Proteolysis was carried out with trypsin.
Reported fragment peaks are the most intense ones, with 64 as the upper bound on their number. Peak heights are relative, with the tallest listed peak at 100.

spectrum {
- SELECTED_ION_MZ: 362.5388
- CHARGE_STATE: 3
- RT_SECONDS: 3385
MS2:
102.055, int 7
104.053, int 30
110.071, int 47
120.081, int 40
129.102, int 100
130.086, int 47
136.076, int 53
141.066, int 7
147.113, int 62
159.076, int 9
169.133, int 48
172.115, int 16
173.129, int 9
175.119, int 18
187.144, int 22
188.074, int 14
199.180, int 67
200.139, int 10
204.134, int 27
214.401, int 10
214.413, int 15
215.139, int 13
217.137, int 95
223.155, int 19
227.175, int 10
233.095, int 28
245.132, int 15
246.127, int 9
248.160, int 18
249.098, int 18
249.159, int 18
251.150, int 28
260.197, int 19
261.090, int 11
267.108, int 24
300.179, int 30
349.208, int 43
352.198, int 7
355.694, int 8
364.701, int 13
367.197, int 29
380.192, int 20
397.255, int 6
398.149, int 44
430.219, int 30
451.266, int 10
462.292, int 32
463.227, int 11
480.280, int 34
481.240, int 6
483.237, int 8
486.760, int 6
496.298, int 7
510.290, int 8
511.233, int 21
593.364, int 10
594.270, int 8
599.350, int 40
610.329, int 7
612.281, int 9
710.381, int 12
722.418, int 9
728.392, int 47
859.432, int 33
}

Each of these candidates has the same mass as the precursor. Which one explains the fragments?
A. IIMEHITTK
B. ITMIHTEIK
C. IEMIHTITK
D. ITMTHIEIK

A, sequence IIMEHITTK. The matched b and y ions number 12 for A, 4 for B, 6 for C and 4 for D.

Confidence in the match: 99%
Explained peaks: 102.055 = Imm-E; 104.053 = Imm-M; 110.071 = Imm-H; 129.102 = y1-H2O; 130.086 = y1-NH3; 147.113 = y1; 199.180 = a2; 227.175 = b2; 248.160 = y2; 300.179 = y5++; 349.208 = y3; 352.198 = int. HIT; 355.694 = y6-H2O++; 364.701 = y6++; 380.192 = int. EHI; 398.149 = int. MEH; 430.219 = y7++; 462.292 = y4; 481.240 = int. EHIT; 486.760 = y8++; 511.233 = int. IMEH; 599.350 = y5; 710.381 = y6-H2O; 728.392 = y6; 859.432 = y7